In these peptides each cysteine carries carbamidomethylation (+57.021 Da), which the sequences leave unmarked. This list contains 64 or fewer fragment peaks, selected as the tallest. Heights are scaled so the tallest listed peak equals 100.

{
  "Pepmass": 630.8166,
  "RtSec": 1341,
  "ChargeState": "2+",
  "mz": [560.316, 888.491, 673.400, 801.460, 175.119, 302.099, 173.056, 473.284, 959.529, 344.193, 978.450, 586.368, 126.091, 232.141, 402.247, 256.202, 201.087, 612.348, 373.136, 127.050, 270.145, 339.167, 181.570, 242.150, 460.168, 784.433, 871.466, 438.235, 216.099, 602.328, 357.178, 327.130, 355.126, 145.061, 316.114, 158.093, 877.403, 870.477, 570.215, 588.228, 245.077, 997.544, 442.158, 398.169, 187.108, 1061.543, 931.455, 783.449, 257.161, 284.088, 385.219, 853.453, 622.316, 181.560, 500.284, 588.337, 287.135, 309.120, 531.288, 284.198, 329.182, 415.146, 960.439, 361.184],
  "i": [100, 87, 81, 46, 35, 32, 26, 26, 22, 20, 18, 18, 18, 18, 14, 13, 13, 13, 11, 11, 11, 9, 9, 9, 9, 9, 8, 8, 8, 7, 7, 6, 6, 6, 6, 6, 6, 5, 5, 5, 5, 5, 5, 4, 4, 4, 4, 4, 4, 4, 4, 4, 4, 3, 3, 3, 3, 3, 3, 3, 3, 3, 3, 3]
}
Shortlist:
1. GDEASQLSAK(ac)GR 0.99
Modified residues: acetylation on K10; Molecular formula: C50H85N17O21; Intensity explained: 75%; Bonds covered: 10 of 11; Source protein: Actin patches distal protein 1 (APD1, P38281); Neutral mass: 1259.619 Da; Residues whose order the peaks leave open: G1-D2
Peak assignments:
126.091: K(ac)-NH3 immonium
145.061: a2
158.093: y1-NH3
173.056: b2
175.119: y1
201.087: int EA
216.099: int SQ
232.141: y2
242.150: int QL
245.077: int DE
284.088: b3-H2O
287.135: int ASQ
302.099: b3
316.114: int DEA
329.182: int SQL
355.126: b4-H2O
373.136: b4
385.219: y3-NH3
402.247: y3
442.158: b5-H2O
460.168: b5
473.284: y4
560.316: y5
570.215: b6-H2O
588.228: b6
673.400: y6
783.449: y7-H2O
784.433: y7-NH3
801.460: y7
870.477: y8-H2O
871.466: y8-NH3
888.491: y8
959.529: y9

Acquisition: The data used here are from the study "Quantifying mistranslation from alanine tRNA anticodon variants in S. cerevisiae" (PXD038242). The origin of the sample is Saccharomyces cerevisiae. The protein sample was treated with trypsin for digestion. Spectra were recorded on Orbitrap Eclipse using HCD fragmentation.